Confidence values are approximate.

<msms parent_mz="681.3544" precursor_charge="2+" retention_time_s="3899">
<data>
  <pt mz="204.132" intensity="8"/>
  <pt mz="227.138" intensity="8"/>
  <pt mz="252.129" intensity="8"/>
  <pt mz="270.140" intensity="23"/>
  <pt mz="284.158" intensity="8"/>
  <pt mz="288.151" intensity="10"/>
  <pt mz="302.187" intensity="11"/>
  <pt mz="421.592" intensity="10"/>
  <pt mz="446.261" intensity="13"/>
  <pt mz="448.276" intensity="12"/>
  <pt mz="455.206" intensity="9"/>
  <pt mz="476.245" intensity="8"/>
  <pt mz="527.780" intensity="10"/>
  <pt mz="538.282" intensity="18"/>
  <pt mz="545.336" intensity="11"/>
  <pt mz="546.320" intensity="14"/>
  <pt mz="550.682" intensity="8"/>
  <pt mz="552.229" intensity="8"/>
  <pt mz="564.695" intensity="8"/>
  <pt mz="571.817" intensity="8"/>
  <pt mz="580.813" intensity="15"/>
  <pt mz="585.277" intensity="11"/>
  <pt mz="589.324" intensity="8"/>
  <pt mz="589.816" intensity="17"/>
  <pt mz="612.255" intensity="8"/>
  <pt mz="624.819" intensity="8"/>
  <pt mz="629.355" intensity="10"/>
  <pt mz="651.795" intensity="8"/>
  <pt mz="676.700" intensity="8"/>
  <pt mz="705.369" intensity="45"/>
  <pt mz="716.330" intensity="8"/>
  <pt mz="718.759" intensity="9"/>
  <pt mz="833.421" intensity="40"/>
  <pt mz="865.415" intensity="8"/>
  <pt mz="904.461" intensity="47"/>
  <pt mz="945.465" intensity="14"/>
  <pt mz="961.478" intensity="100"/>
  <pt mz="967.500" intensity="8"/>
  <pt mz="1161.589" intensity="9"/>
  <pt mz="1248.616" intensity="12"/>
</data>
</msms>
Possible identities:
1. LSSLGAQC(+57.02)VIASR, high, 99%
Elemental formula: C56H100N18O19S | Theoretical neutral mass: 1360.7133 Da | Bond coverage: 9 of 12 | Precursor neutral mass: 1360.694 Da | Order not shown by the fragments: I10-R13
Matched peaks:
446.26,y(4)
545.34,y(5)
705.37,y(6)
833.42,y(7)
904.46,y(8)
961.48,y(9)
1161.59,y(11)
1248.62,y(12)
624.82,y(12)²⁺
288.15,b(3)
270.14,b(3)-H2O

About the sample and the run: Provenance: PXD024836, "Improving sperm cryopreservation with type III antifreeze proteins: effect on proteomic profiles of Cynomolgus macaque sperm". The sample: organism: Macaca fascicularis; material: sperm. Proteins were subjected to digestion with trypsin. The mass spectrometer was timsTOF Pro.